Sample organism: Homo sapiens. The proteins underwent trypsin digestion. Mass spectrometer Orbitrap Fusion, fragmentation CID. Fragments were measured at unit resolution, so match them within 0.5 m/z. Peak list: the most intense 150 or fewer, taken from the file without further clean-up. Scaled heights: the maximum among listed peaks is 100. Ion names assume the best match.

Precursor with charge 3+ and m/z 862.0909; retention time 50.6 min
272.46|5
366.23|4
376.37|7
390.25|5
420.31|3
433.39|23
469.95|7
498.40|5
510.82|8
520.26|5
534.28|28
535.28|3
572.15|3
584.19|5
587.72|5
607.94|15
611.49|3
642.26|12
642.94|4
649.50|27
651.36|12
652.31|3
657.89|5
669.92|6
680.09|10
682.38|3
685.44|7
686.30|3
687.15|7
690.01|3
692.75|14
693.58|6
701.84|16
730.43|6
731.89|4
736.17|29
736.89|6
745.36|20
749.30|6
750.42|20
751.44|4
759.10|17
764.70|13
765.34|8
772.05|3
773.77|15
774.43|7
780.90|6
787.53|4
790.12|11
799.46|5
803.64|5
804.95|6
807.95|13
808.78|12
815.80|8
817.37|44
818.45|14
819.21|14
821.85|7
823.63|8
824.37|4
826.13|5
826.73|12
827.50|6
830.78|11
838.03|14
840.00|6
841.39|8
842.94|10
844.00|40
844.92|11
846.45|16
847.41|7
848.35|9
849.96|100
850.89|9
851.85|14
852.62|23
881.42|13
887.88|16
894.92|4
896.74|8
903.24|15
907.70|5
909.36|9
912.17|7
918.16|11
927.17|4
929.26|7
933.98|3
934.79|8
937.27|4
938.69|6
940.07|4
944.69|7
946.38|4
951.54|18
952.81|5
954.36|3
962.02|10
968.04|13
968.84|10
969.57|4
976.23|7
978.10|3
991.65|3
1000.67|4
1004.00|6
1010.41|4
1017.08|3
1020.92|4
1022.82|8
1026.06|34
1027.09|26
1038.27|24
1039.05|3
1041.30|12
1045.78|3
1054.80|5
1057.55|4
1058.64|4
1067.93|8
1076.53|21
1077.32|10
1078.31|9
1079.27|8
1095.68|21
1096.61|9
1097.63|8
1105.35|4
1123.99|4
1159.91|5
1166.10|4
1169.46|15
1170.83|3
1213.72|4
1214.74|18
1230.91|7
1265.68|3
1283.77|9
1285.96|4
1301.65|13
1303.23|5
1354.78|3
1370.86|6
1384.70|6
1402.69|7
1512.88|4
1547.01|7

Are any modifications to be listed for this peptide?
Yes, this peptide has a TMT 6/10/11-plex tag on K2, methylthio (MMTS) blocking on C4 and a TMT 6/10/11-plex tag on K21.

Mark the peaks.
b14(2+) 817.37, b18(2+) 1026.06, y3 or b8(2+) 534.28, y4 649.50, y2 433.39, b19(2+) 1076.53, y9 1095.68, b12(2+) 745.36, y5 750.42, y7 951.54, b9 1214.74, y6-H2O 846.45, b11(2+) 701.84, b9(2+) 607.94, b13(2+) 773.77, b10 1301.65, b10(2+) 651.36, y11(2+) or b10-H2O(2+) 642.26, b16(2+) 918.16, y9 M+1 1096.61, y11 1283.77, b11 1402.69, y6-H2O M+1 847.41, y1 376.37, y12 1370.86, y5 M+1 751.44

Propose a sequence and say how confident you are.
TK[TMT6plex]SC[Methylthio]SGVEFSTSGSSNTDTGK[TMT6plex]
Posterior probability: 0.90

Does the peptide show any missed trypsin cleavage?
Missed after K2; count 1.

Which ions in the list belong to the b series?
b9, b10, b11, b12, b13, b14, b16, b18 and b19.

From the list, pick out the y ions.
y1, y2, y4, y5, y7, y9, y11 and y12.